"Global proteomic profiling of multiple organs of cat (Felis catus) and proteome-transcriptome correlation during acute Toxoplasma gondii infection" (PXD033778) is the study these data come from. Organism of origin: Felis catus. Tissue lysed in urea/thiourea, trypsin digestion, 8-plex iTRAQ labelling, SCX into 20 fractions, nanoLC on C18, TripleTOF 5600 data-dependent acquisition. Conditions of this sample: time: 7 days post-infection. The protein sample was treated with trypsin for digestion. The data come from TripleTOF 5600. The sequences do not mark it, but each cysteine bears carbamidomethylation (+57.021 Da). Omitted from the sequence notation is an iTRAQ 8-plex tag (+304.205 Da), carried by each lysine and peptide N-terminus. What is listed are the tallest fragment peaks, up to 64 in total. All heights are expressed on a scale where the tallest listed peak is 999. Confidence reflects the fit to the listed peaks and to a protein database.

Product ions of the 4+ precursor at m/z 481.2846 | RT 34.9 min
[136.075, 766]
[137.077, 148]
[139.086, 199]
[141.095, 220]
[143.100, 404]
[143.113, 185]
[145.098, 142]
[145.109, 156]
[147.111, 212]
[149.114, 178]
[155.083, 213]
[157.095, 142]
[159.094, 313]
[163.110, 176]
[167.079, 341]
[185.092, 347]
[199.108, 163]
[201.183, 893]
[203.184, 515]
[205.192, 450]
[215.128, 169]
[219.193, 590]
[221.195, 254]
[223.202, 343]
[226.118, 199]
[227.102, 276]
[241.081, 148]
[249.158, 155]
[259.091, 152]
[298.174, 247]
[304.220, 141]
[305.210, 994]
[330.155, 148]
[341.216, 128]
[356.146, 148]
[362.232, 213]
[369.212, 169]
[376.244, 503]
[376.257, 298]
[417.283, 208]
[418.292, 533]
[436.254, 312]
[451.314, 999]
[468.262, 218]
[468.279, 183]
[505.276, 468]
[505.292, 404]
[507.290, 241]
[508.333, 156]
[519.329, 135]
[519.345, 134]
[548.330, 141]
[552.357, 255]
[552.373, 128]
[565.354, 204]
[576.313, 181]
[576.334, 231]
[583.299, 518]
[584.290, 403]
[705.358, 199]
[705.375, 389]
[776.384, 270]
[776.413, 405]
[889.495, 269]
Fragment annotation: 298.174 (int(LPS)); 369.212 (int(ALPS)); 376.244 (b1); 451.314 (y1); 505.292 (b2); 508.333 (y7-H2O^2); 548.330 (a3); 552.373 (y2); 565.354 (y8-NH3^2); 576.334 (b3); 705.375 (b4); 776.413 (b5); 889.495 (b6)
Interpretation: AEAEALPSLAITK (firm, 99%)
Mods: only the fixed ones | Elemental formula: C72[13C]14H148N20[15N]2O26 | Error: -13.1 ppm | Bond coverage: 8 of 12 | Source protein: 3'-phosphoadenosine 5'-phosphosulfate synthase 2 (PAPSS2, A0ABI7WD07) | Position in protein: 250-262 | Organism: Felis catus